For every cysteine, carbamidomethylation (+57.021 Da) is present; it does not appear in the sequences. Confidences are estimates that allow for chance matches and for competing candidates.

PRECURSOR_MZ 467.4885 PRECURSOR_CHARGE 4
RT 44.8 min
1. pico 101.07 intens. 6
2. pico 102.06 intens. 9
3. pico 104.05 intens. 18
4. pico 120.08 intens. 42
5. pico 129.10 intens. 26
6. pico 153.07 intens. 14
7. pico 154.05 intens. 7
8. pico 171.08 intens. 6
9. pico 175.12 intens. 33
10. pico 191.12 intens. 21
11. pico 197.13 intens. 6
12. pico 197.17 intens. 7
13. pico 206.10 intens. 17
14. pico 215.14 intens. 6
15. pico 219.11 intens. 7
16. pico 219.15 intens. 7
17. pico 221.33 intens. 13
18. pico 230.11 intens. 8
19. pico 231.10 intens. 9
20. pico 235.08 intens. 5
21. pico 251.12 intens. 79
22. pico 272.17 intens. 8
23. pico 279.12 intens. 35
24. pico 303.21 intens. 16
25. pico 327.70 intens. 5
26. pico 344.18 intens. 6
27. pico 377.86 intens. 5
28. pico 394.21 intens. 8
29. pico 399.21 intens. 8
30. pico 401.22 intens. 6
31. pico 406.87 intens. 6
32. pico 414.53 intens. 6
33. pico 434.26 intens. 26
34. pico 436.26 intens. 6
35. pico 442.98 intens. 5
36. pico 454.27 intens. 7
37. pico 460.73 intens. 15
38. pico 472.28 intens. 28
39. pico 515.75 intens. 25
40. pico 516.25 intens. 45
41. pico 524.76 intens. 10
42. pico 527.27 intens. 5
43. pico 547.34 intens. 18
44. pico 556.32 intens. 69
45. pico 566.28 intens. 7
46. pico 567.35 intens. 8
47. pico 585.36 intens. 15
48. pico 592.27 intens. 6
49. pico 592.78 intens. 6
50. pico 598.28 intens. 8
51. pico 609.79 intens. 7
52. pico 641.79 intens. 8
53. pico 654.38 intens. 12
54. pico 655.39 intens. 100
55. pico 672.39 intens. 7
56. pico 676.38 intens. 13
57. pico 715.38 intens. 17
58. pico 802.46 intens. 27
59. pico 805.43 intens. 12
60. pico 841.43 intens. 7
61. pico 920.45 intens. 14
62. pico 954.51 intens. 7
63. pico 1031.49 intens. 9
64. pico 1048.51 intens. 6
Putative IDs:
#1 KLTELSM(+15.99)QDEELMKR (prob. 99%)
Elemental formula: C77H135N21O28S2 | Monoisotopic mass: 1865.9227 Da | Backbone bonds with an ion: 11 of 14 | From protein: Mitochondrial import inner membrane translocase subunit Tim10 (TIMM10, P62072) | Residues: 68-82 | Measured neutral mass: 1865.925 Da | Stretches of unproven order: K1-E4
Explained peaks:
516.25  y8-NH3^2
175.12  y1
472.28  b4
434.26  y3
515.75  y8-H2O^2
547.34  y4
104.05  imm. M
303.21  y2
460.73  y7^2
585.36  b5
920.45  y7
676.38  y5
805.43  y6
654.38  b6-H2O
524.76  y8^2
1031.49  y8-NH3
102.06  imm. E
567.35  b5-H2O
394.21  y6-H2O^2
641.79  y10^2
598.28  y9^2
454.27  b4-H2O
609.79  y10-CH4SO^2
672.39  b6
566.28  y9-CH4SO^2
101.07  imm. Q
401.22  b7-H2O^2
1048.51  y8
344.18  LTE internal
327.70  b6-H2O^2

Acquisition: Sample organism: Homo sapiens. Enzyme used for proteolysis: trypsin. Fragmentation mode: HCD.